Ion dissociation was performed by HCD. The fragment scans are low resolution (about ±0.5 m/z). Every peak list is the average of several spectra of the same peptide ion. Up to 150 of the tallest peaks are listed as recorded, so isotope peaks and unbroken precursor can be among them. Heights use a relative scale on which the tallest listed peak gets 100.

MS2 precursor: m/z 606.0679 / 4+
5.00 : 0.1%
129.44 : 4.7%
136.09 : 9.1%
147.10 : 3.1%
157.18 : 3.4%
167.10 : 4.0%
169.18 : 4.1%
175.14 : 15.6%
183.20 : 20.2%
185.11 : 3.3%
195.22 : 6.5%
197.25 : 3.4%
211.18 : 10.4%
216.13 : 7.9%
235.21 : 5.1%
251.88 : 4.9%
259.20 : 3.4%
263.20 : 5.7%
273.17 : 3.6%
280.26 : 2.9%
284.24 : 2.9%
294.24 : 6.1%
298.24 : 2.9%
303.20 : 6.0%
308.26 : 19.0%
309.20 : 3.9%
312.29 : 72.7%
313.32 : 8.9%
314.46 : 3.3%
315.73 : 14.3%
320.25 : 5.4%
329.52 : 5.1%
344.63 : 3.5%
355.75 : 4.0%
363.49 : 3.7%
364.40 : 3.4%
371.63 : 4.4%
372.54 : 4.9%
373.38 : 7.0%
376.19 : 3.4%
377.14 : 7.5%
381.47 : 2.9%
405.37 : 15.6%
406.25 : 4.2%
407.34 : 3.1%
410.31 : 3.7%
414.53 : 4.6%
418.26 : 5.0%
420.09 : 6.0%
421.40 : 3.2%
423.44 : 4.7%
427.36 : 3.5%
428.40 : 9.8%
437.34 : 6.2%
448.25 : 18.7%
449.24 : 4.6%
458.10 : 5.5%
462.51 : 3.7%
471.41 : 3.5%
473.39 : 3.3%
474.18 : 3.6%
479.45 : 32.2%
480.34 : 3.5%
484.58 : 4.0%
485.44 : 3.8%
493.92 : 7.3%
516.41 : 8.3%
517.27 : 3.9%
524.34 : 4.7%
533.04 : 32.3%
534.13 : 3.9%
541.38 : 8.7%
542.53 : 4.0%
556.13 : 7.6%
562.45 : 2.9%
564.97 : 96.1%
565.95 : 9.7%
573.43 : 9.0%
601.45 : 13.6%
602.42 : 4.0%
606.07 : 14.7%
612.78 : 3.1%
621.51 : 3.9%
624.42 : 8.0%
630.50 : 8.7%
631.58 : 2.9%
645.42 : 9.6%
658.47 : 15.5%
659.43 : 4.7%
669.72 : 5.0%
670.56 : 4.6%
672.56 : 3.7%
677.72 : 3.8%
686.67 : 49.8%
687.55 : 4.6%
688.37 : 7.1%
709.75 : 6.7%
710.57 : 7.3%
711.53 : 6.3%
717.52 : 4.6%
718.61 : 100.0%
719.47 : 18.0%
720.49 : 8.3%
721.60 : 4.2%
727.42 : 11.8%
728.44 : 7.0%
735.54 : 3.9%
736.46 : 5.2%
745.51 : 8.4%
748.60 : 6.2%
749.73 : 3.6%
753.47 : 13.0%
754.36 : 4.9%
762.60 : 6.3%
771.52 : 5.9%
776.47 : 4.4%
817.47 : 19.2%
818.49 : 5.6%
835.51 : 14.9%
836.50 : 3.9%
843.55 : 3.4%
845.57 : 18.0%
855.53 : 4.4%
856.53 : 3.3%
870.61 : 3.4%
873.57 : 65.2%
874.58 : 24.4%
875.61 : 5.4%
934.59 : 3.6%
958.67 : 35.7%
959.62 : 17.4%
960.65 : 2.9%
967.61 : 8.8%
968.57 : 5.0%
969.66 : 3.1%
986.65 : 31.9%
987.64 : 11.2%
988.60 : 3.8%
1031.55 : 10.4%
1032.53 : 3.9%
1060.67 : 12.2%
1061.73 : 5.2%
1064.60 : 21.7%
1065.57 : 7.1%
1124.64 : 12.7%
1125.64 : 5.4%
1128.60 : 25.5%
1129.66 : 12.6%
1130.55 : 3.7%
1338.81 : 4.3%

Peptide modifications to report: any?
Yes - oxidation on M16.

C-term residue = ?
Arginine [R].

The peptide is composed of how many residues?
20 amino acid residues.

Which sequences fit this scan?
YRQPLSQLPPLPPVFM[Oxidation]NDHR
Confidence in the match: high
Runners-up: nothing close

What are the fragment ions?
* 175.14 = y1
* 312.29 = y2
* 427.36 = y3
* 541.38 = y4
* 688.37 = y5
* 835.51 = y6
* 934.59 = y7
* 1031.55 = y8
* 516.41 = y8²⁺
* 1128.60 = y9
* 564.97 = y9²⁺
* 1338.81 = y11
* 718.61 = y12²⁺
* 479.45 = y12³⁺
* 753.47 = y19³⁺
* 320.25 = b2
* 448.25 = b3
* 658.47 = b5
* 745.51 = b6
* 873.57 = b7
* 986.65 = b8
* 294.24 = y2-H2O
* 410.31 = y3-NH3
* 524.34 = y4-NH3
* 817.47 = y6-H2O
* 303.20 = b2-NH3
* 727.42 = b6-H2O
* 855.53 = b7-H2O
* 630.50 = a5
* 845.57 = a7
* 958.67 = a8
* 136.09 = imm. Y
* 449.24 = b3 13C
* 659.43 = b5 13C
* 836.50 = y6 13C
* 874.58 = b7 13C
* 1032.53 = y8 13C

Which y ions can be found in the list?
y1, y2, y3, y4, y5, y6, y7, y8, y9, y11, y12 and y19.